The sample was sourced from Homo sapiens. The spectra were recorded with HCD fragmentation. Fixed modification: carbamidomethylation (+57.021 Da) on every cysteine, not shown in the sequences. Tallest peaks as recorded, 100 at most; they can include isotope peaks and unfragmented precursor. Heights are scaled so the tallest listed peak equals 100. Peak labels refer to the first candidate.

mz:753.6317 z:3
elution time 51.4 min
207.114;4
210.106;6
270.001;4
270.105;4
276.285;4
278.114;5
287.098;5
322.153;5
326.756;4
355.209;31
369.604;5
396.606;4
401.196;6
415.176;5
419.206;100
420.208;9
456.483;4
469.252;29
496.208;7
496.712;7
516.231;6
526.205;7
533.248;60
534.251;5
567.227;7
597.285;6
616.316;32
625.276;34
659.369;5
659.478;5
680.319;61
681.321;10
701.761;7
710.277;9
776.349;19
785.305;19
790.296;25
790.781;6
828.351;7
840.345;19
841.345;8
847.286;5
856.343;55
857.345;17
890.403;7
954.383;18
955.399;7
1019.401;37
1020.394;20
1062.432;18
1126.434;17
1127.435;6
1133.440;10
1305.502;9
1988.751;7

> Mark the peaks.
* 322.153 = y2+
* 419.206 = y3+
* 210.106 = y3++
* 533.248 = y4+
* 680.319 = y5+
* 840.345 = y6+
* 954.383 = y7+
* 1126.434 = y9+
* 526.205 = b4+
* 625.276 = b5+
* 785.305 = b6+
* 856.343 = b7+
* 1019.401 = b8+
* 1133.440 = b9+
* 567.227 = b9++
* 1305.502 = b11+
* 710.277 = b12++
* 790.296 = b13++
* 355.209 = y3-CH4SO+
* 401.196 = y3-H2O+
* 469.252 = y4-CH4SO+
* 616.316 = y5-CH4SO+
* 776.349 = y6-CH4SO+
* 1062.432 = y9-CH4SO+
* 701.761 = b12-NH3++
* 828.351 = a7+
* 278.114 = int YN
* 287.098 = int NGD
* 420.208 = y3+ isotope
* 534.251 = y4+ isotope
* 681.321 = y5+ isotope
* 841.345 = y6+ isotope
* 857.345 = b7+ isotope
* 1127.435 = y9+ isotope

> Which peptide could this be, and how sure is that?
#1 LDCHVCAYNGDNCFNPM(ox)R (confident, 99%)

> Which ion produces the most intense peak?
Identity of m/z 419.206: y3+ - the last 3 residues (PMR), charge 1+.